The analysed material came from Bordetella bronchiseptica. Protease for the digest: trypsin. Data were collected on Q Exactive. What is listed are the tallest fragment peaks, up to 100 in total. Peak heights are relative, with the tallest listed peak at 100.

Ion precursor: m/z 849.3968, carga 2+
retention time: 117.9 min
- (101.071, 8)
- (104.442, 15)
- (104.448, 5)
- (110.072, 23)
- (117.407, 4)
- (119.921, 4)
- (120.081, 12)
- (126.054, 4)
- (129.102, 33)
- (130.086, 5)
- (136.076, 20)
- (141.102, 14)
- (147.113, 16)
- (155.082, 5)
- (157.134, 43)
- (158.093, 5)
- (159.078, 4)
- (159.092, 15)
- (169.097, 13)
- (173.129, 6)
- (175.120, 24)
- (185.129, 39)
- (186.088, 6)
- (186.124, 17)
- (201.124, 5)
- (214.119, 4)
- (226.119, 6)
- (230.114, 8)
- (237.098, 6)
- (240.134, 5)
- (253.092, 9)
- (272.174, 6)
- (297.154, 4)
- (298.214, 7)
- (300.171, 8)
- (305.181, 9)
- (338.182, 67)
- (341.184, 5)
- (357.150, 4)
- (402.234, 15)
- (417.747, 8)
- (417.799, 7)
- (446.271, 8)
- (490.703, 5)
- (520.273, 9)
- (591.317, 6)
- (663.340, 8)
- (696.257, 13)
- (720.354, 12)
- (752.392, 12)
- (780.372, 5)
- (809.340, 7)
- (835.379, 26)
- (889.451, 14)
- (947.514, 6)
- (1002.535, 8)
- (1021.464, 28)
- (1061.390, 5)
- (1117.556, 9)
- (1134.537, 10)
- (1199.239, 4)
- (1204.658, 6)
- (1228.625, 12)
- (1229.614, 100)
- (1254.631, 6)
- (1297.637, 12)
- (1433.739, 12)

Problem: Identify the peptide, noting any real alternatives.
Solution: NVDDHDIHSVLDYR, secure

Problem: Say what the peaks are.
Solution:
y1 175.120
y2 338.182
y6 752.392
y7 889.451
y8 1002.535
y9 1117.556
y10 1254.631
b2 214.119
b6 696.257
b7 809.340
y1-NH3 158.093
a2 186.124
imm(H) 110.072
imm(Y) 136.076